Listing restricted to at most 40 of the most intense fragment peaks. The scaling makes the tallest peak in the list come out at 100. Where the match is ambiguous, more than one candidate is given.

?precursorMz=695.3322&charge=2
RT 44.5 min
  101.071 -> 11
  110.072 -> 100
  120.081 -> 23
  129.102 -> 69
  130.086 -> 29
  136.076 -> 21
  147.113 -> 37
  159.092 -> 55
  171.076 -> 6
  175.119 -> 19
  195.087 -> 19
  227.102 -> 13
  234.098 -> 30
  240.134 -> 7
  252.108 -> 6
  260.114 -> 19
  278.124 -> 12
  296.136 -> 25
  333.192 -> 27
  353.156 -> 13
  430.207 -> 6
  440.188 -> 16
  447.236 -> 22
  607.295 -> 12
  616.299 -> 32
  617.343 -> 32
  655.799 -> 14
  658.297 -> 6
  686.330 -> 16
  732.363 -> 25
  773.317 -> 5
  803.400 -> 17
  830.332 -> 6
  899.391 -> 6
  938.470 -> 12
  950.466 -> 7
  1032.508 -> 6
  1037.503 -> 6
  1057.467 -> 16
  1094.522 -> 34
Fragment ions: 110.072 [imm. H] | 120.081 [imm. F] | 129.102 [y1-H2O] | 130.086 [y1-NH3] | 147.113 [y1] | 159.092 [imm. W] | 195.087 [internal HG] | 278.124 [b3-H2O] | 296.136 [b3] | 333.192 [y2] | 353.156 [b4] | 430.207 [y3-NH3] | 440.188 [b5] | 447.236 [y3] | 607.295 [y11-H2O(2+)] | 616.299 [y11(2+)] | 617.343 [y5] | 658.297 [b7] | 686.330 [precursor-H2O(2+)] | 732.363 [y6] | 773.317 [b8] | 803.400 [y7] | 830.332 [b9] | 950.466 [y8] | 1037.503 [y9] | 1057.467 [b11] | 1094.522 [y10]
First choice: GTHGSFAN(+0.98)GINWK (firm)
Modified residues: deamidation on N8
Mass error: +1.8 ppm
Intensity explained: 80%
Bonds covered: 11 of 12
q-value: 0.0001
Order taken from the database: G1-T2

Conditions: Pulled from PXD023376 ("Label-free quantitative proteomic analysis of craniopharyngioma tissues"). This one is from Homo sapiens. Label-free proteomic comparison of the two craniopharyngioma subtypes, adamantinomatous (ACP) and papillary (PCP), using frozen tumor tissue. Six ACP and six PCP tumors were each analysed by single-run LC-MS/MS to find subtype-associated protein changes. Experimental condition: material: tumor tissue; clinical group: adamantinomatous craniopharyngioma. The enzyme used for digestion was trypsin. Run on Q Exactive Plus, fragmented with HCD.